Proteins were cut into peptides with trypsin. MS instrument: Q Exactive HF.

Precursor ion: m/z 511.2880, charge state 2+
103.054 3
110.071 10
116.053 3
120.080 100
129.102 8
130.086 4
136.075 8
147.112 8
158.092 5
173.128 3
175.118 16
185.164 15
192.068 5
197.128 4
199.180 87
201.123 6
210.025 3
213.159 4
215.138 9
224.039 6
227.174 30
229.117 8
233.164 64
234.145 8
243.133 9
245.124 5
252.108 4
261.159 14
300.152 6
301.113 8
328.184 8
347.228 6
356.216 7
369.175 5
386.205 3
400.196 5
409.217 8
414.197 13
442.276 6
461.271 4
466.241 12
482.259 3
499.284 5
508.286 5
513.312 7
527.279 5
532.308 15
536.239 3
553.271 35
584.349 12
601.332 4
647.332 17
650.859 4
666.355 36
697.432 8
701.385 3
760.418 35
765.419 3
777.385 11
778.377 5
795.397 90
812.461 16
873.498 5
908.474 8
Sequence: LIELSGFSR
How sure: 99%
Modifications: none
Share of listed intensity explained: 60%
Cleavages seen: 8 of 8
Residues whose order the peaks leave open: none
Identified fragments: y_1+ 175.118, y_3+ 409.217, y_4+ 466.241, y_5+ 553.271, y_6+ 666.355, y_7+ 795.397, y_8+ 908.474, b_2+ 227.174, b_3+ 356.216, b_7+ 760.418, y_1-NH3+ 158.092, y_2-NH3+ 245.124, y_5-NH3+ 536.239, y_7-H2O+ 777.385, y_7-NH3+ 778.377, a_2+ 199.180, internal LS-CO 173.128, internal LS 201.123, internal IE-CO 215.138, internal IE 243.133, Imm-F 120.080